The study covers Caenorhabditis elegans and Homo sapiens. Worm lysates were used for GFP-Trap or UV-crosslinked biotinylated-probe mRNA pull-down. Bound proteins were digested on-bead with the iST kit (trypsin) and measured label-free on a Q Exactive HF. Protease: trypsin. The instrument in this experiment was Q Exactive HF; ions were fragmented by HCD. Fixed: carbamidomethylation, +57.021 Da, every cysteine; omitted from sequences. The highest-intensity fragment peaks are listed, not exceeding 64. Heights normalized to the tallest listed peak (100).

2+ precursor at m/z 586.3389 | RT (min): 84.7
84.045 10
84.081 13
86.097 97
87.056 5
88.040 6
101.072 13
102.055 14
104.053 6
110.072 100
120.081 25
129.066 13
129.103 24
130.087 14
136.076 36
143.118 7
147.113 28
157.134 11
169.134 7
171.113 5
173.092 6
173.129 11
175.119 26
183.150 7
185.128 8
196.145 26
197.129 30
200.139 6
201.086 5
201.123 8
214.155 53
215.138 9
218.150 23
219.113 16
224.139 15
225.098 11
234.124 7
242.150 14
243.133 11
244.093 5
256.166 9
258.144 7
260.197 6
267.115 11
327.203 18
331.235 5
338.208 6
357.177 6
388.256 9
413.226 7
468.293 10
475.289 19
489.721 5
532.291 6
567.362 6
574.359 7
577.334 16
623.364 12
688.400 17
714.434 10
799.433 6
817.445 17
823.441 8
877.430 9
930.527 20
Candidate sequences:
#1 QILENVSGIAK: very strong
Mods: none
Molecular formula: C51H90N14O17
Precursor error: +2.1 ppm
Source protein: ABC transporter domain-containing protein (wht-2, P90746)
Precursor neutral mass: 1170.663 Da
Peak annotations: 84.045 (imm. E-H2O), 84.081 (imm. K-NH3), 86.097 (imm. L/I), 87.056 (imm. N), 101.072 (a1), 102.055 (imm. E), 129.103 (y1-H2O), 130.087 (y1-NH3), 143.118 (GI-CO internal), 147.113 (y1), 157.134 (IA-CO internal), 171.113 (GI internal), 185.128 (IA internal), 200.139 (y2-H2O), 201.123 (y2-NH3), 214.155 (a2), 215.138 (LE-CO internal), 218.150 (y2), 224.139 (b2-H2O), 242.150 (b2), 243.133 (LE internal), 244.093 (EN internal), 258.144 (SGI internal), 331.235 (y3), 338.208 (b3-NH3), 357.177 (LEN internal), 388.256 (y4), 475.289 (y5), 574.359 (y6), 577.334 (parent-H2O^2), 688.400 (y7), 799.433 (y8-H2O), 817.445 (y8), 823.441 (b8-H2O), 930.527 (y9)